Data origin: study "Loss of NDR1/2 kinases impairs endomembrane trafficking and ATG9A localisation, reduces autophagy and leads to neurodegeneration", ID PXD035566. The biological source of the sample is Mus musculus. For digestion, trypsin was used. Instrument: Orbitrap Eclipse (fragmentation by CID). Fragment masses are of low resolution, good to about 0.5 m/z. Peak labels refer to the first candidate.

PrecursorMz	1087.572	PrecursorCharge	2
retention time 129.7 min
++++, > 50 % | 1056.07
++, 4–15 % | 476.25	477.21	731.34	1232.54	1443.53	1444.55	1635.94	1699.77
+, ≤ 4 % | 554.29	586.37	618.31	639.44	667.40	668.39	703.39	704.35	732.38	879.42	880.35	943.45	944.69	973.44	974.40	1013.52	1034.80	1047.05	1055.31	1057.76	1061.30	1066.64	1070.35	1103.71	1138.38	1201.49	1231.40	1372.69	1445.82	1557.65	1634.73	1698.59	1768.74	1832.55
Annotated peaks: 476.25 (y(4)); 973.44 (y(9)); 1231.40 (y(11) +EE); 1443.53 (y(13) +PD); 618.31 (b(3) +(+229.16)-LM(+15.99)Q); 731.34 (b(4) +I); 943.45 (b(6) +PD); 1201.49 (b(8) +EE); 1698.59 (b(13)); 1055.31 (b(7)-NH3); 477.21 (y(4) iso1)
Possible identities:
- (+229.16)-LM(+15.99)QIPDEEGIVIDGFPR (highly likely)
Modified residues: a TMT 6/10/11-plex tag on the N-terminus and oxidation on M2 | Explained intensity: 18% | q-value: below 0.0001 | Protein: Adenylate kinase isoenzyme 5 (Ak5, Q920P5) | Species: Mus musculus | Observed mass: 2173.129 Da | Residues whose order the peaks leave open: L1-Q3, P5-D6, G9-D13, G14-R17